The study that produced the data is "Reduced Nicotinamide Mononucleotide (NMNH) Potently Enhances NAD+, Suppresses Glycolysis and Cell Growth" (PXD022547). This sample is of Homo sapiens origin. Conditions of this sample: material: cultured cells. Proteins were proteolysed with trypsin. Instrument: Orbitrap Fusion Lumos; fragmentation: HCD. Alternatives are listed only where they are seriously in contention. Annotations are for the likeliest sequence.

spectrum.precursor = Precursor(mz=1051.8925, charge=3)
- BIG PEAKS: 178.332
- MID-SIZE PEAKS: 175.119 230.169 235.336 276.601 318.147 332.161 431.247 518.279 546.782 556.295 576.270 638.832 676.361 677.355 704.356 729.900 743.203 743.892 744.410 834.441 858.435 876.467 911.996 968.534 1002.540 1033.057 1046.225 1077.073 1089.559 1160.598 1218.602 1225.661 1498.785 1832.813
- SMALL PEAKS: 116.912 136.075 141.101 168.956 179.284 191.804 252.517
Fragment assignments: [(175.119, "y(1)"), (834.441, "y(8)"), (1002.540, "y(10)"), (1089.559, "y(11)"), (1218.602, "y(12)"), (1225.661, "y(24)²⁺"), (431.247, "b(3)"), (518.279, "b(4)"), (704.356, "b(5)"), (858.435, "b(7)"), (638.832, "b(10)²⁺"), (743.892, "b(12)²⁺"), (876.467, "b(15)²⁺"), (911.996, "b(16)²⁺"), (968.534, "b(17)²⁺"), (1033.057, "b(18)²⁺"), (1160.598, "b(21)²⁺"), (576.270, "y(5)-NH3"), (676.361, "a(5)"), (1046.225, "precursor-NH3³⁺"), (332.161, "internal-PAY"), (136.075, "imm Y"), (230.169, "cleaved tag")]
Match: (tmt)-GGSSWPGYVRPLPPAAIESPAVAAPAYSR, probability 0.90
Modified residues: a TMT 6/10/11-plex tag on the N-terminus; Molecular formula: C142[13C]4H222N37[15N]O40; Precursor error: -1.7 ppm; Intensity explained: 56%; Bonds covered: 13 of 28; From protein: Heat shock protein beta-1 (HSPB1, P04792); Position in protein: 47-75; Organism: Homo sapiens; Observed mass: 3152.656 Da; Cleavage: one end was not made by the enzyme; Order not fixed by the main ion series: G1-S3, P6-G7, Y8-R10, P11-L12, P13-A15, P20-A21, V22-S28